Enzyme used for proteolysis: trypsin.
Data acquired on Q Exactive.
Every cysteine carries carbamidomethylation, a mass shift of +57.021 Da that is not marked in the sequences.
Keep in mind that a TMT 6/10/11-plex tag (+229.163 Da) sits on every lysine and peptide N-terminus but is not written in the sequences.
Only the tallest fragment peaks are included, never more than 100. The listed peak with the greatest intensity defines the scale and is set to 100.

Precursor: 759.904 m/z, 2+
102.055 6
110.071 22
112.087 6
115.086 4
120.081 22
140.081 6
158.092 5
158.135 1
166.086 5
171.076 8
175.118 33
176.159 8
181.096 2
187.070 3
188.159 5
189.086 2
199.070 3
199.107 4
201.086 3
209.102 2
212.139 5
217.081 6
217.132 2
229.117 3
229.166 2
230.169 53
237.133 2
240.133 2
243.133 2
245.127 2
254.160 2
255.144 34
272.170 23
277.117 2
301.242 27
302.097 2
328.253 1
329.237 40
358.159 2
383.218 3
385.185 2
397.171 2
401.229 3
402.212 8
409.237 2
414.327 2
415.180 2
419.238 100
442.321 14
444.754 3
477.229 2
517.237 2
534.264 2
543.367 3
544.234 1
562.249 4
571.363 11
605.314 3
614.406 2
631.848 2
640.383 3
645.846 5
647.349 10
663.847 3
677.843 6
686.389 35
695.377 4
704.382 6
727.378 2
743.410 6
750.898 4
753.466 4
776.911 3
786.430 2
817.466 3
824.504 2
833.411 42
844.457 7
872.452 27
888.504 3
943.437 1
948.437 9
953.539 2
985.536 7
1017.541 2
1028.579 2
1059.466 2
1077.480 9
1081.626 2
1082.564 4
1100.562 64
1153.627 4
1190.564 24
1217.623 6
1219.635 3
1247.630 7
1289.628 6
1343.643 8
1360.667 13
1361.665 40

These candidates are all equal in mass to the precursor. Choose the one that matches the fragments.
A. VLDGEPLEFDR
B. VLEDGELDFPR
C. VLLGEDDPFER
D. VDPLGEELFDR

B = VLEDGELDFPR. Matched ions (b and y): 7 for A, 18 for B, 5 for C and 3 for D.

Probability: 99%
Assignments: 102.055 is imm. E; 112.087 is imm. R-NH3; 120.081 is imm. F; 158.092 is y1-NH3; 175.118 is y1; 187.070 is int. GE; 217.132 is int. FP-CO; 229.117 is int. LD; 230.169 is cleaved tag; 243.133 is int. LE; 245.127 is int. FP; 254.160 is y2-H2O; 255.144 is y2-NH3; 272.170 is y2; 301.242 is a1; 302.097 is int. EDG; 329.237 is b1; 358.159 is int. LED; 401.229 is y3-H2O; 402.212 is y3-NH3; 414.327 is a2; 415.180 is int. LEDG; 419.238 is y3; 442.321 is b2; 517.237 is y4-NH3; 534.264 is y4; 543.367 is a3; 571.363 is b3; 647.349 is y5; 686.389 is b4; 743.410 is b5; 750.898 is precursor-H2O 2+; 833.411 is y7; 844.457 is a6; 872.452 is b6; 948.437 is y8; 985.536 is b7; 1059.466 is y9-H2O; 1077.480 is y9; 1100.562 is b8; 1190.564 is y10; 1219.635 is a9; 1247.630 is b9